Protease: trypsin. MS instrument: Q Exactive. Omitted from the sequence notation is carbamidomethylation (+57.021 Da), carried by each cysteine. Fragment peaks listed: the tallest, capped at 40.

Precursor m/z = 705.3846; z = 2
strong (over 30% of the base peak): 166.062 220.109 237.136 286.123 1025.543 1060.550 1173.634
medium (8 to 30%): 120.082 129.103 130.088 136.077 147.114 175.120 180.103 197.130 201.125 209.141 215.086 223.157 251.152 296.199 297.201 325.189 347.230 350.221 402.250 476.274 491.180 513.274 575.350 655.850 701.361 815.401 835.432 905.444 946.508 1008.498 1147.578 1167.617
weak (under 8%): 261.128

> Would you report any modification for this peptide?
No, nothing to report.

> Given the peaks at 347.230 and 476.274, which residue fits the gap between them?
The gap is 129.044, which matches glutamate (E), residue mass 129.043.

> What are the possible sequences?
VHINANWVESIK (99%)

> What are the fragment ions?
y1 = 147.11, y3 = 347.23, y4 = 476.27, y5 = 575.35, y8 = 946.51, y9 = 1060.55, y10 = 1173.63, y11^2 = 655.85, b2 = 237.14, b3 = 350.22, b7 = 835.43, y1-H2O = 129.10, y1-NH3 = 130.09, a2 = 209.14, internal-SI = 201.13, internal-HI-CO = 223.16, internal-HI = 251.15

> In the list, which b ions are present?
b2, b3 and b7.

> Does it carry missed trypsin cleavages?
No site was missed.